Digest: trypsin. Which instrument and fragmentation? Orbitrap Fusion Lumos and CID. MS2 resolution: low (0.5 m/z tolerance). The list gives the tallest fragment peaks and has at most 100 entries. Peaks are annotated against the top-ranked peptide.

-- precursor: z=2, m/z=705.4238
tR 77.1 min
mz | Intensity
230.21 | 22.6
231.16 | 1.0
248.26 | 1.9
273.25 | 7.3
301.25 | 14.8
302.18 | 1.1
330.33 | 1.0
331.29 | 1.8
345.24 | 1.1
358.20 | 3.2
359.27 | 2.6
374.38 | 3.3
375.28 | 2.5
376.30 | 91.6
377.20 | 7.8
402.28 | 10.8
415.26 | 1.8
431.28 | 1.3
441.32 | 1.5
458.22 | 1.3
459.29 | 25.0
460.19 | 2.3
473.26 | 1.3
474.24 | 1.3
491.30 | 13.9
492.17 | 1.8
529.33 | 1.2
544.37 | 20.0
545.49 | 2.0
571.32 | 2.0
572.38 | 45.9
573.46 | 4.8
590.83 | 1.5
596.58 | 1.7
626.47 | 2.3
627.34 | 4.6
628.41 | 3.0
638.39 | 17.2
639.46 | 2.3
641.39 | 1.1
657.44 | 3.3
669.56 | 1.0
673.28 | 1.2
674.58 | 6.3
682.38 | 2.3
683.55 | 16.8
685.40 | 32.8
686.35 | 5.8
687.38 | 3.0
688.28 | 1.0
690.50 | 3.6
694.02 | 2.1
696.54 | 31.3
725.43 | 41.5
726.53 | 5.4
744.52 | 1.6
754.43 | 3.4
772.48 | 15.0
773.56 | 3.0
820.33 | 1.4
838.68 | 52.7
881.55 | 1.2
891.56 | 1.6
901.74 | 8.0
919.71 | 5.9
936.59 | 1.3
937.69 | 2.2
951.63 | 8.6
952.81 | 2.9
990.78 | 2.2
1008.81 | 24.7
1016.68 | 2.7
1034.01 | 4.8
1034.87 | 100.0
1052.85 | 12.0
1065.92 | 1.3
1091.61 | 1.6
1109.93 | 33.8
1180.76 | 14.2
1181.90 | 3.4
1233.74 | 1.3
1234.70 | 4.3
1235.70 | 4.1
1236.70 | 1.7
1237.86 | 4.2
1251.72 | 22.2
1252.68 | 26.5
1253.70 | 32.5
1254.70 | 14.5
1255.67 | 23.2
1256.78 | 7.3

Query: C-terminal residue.
Lysine [K].

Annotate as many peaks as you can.
273.25 (a1) | 301.25 (b1) | 358.20 (y1-H2O) | 374.38 (a2) | 376.30 (y1) | 377.20 (y1 isotope) | 402.28 (b2) | 459.29 (b3) | 460.19 (b3 isotope) | 491.30 (y2) | 492.17 (y2 isotope) | 544.37 (a4) | 572.38 (b4) | 573.46 (b4 isotope) | 638.39 (y3) | 639.46 (y3 isotope) | 657.44 (a5) | 685.40 (b5) | 686.35 (b5 isotope) | 696.54 (p-H2O++) | 725.43 (y4) | 726.53 (y4 isotope) | 754.43 (b6-H2O) | 772.48 (b6) | 773.56 (b6 isotope) | 838.68 (y5) | 919.71 (b7) | 951.63 (y6) | 952.81 (y6 isotope) | 1008.81 (y7) | 1016.68 (b8-H2O)

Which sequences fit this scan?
{"[+229.1629]-ATGILSFDK[+229.1629]": 0.99}

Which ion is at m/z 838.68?
For m/z 838.68, the assignment is y5: the last 5 residues (LSFDK), charge 1+.

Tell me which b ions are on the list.
b1, b2, b3, b4, b5, b6 and b7.